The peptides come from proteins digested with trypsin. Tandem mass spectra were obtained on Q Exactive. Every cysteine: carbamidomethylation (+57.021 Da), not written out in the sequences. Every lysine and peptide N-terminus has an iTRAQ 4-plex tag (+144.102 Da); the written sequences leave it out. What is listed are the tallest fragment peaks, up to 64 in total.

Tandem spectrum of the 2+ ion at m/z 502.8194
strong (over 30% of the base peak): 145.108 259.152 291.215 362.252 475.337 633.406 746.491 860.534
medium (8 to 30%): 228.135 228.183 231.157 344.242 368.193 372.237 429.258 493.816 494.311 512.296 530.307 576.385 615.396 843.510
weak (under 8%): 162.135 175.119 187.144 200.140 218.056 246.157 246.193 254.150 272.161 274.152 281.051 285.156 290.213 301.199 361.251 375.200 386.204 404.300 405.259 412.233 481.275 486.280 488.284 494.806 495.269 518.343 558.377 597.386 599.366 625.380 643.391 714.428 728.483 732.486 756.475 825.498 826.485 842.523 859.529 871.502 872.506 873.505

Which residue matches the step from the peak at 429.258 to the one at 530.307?
The gap equals 101.049 and corresponds to threonine (T), which has a residue mass of 101.048.

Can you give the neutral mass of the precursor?
1003.624 Da, found by subtracting 1.00728 from the m/z and multiplying the difference by 2.

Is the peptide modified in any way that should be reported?
Modifications to report: none.

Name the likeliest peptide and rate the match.
NLGTIAK, probability 99%

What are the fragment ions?
145.108 cleaved tag, 231.157 a1, 254.150 internal-LGT-18, 259.152 b1, 272.161 internal-LGT, 291.215 y1, 344.242 a2, 362.252 y2, 372.237 b2, 412.233 b3-17, 429.258 b3, 475.337 y3, 493.816 parent-18^2, 494.311 parent-17^2, 512.296 b4-18, 530.307 b4, 558.377 y4-18, 576.385 y4, 615.396 y5-18, 625.380 b5-18, 633.406 y5, 643.391 b5, 714.428 b6, 728.483 y6-18, 746.491 y6

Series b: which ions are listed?
b1, b2, b3, b4, b5 and b6.

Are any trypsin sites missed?
There are none.

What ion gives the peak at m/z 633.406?
m/z 633.406 represents y5, namely the last 5 residues (GTIAK), charge 1+.

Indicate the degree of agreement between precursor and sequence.
The calculated value is m/z 502.8208, and the resulting error is -2.7 ppm.